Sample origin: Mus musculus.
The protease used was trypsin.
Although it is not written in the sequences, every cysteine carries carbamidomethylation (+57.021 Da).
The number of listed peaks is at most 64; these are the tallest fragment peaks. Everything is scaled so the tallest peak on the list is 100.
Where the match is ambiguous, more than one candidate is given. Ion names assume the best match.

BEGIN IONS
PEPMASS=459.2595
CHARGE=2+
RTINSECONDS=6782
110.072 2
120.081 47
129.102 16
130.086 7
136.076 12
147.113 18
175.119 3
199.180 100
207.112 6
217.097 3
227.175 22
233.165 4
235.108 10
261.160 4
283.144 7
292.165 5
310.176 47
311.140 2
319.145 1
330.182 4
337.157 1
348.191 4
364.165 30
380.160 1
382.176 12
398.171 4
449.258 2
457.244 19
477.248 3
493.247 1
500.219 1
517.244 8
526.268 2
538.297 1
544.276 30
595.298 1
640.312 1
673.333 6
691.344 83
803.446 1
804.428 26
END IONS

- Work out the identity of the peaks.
  y1: 147.113
y2: 310.176
y3: 457.244
y4: 544.276
y5: 691.344
y6: 804.428
b2: 227.175
y1-18: 129.102
y1-17: 130.086
y2-18: 292.165
y4-18: 526.268
y5-18: 673.333
a2: 199.180
int(FS-28): 207.112
int(FS-18): 217.097
int(LF-28): 233.165
int(FS): 235.108
int(LF): 261.160
int(FY-28): 283.144
int(FY): 311.140
int(LFS-18): 330.182
int(LFS): 348.191
int(FSF-18): 364.165
int(SFY-18): 380.160
int(FSF): 382.176
int(SFY): 398.171
F immonium: 120.081
Y immonium: 136.076

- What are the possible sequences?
  1. LLFSFYK	99%

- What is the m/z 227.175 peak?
  m/z 227.175 is due to b2, that is, the first 2 residues (LL), charge 1+.

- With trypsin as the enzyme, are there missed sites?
  Zero missed sites.

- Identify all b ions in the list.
  b2.